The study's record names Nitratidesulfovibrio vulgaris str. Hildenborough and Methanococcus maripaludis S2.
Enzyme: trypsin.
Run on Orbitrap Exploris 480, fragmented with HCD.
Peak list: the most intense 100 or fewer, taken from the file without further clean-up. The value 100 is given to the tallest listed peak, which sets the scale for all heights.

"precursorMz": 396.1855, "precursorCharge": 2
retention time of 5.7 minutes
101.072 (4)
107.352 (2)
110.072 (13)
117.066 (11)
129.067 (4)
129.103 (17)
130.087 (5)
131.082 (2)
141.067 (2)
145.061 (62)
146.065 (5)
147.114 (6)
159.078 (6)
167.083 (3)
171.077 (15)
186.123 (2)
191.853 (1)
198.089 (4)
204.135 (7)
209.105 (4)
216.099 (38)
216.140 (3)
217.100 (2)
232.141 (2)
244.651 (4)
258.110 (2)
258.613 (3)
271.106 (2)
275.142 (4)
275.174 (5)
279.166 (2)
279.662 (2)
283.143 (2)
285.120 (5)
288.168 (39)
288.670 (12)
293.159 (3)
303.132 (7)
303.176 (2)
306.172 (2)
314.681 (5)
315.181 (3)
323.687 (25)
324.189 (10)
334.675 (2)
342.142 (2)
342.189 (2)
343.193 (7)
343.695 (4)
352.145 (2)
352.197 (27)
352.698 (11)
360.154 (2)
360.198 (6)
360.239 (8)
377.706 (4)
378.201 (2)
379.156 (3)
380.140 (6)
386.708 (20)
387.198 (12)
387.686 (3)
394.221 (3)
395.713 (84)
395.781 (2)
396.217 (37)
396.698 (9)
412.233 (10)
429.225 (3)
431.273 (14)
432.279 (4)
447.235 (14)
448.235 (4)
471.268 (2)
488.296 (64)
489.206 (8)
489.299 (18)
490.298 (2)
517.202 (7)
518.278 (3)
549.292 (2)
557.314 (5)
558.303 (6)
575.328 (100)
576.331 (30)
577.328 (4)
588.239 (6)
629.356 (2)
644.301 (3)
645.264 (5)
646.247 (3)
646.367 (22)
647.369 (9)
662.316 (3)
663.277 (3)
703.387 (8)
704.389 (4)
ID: [Gln->pyro-Glu]-QMHHAGK, probability 90%
Modified residues: cyclisation to pyroglutamate on the N-terminus | Monoisotopic mass: 790.3544 Da | Precursor error: +2.5 ppm | Cleavages seen: 5 of 6 | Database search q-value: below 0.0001 | From protein: Peptidase, PfpI family (DVU_1933, Q72AQ9) | Position in protein: 95-101 | Taxon: Nitratidesulfovibrio vulgaris | Neutral mass: 790.356 Da | Order not fixed by the main ion series: Q1-M2
Identified fragments: y1-18 (129.103), Imm-H (110.072), y4 (412.233), a4 (489.206), b4 (517.202), y2 (204.135), b5 (588.239), y1 (147.114), b3 (380.140), y3 (275.174), y1-17 (130.087), b6 (645.264), Imm-Q (101.072), y4-18 (394.221), y5 (549.292), a3 (352.145)